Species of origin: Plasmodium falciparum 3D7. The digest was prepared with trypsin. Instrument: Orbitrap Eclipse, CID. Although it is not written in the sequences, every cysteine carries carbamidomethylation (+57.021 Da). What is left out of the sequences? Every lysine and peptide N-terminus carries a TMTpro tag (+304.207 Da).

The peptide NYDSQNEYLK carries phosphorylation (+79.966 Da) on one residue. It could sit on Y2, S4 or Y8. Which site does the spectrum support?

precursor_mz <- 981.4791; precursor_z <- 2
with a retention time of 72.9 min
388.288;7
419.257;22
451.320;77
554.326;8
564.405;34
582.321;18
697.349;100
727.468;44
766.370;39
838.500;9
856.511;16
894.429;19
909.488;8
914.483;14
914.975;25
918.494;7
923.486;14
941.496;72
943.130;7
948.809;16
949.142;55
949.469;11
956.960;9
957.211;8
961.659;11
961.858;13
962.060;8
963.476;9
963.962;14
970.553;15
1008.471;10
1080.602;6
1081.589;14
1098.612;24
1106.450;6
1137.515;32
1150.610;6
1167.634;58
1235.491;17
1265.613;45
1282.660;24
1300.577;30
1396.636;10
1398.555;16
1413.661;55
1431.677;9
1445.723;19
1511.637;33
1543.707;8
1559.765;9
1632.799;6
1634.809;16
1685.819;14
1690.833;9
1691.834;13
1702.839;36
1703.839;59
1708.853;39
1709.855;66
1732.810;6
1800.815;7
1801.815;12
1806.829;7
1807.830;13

The answer is S4, corresponding to NYDS(+79.97)QNEYLK. S4, not Y2, is consistent with b2 at 582.321, b3 at 697.349 and y7 at 1265.613. y3 at 727.468, y6 at 1098.612 and b7 at 1235.491 can be explained by S4 but not by Y8.

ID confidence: 0.99
Labelled peaks:
451.32 y1
564.41 y2
727.47 y3
856.51 y4
970.55 y5
1098.61 y6
1265.61 y7
1543.71 y9
419.26 b1
582.32 b2
697.35 b3
1106.45 b6
1235.49 b7
1398.56 b8
1511.64 b9
838.50 y4-H2O
1080.60 y6-H2O
1081.59 y6-NH3
1167.63 y7-H3PO4
1282.66 y8-H3PO4
1445.72 y9-H3PO4
766.37 b4-H3PO4
894.43 b5-H3PO4
1008.47 b6-H3PO4
1137.52 b7-H3PO4
1300.58 b8-H3PO4
1413.66 b9-H3PO4
554.33 a2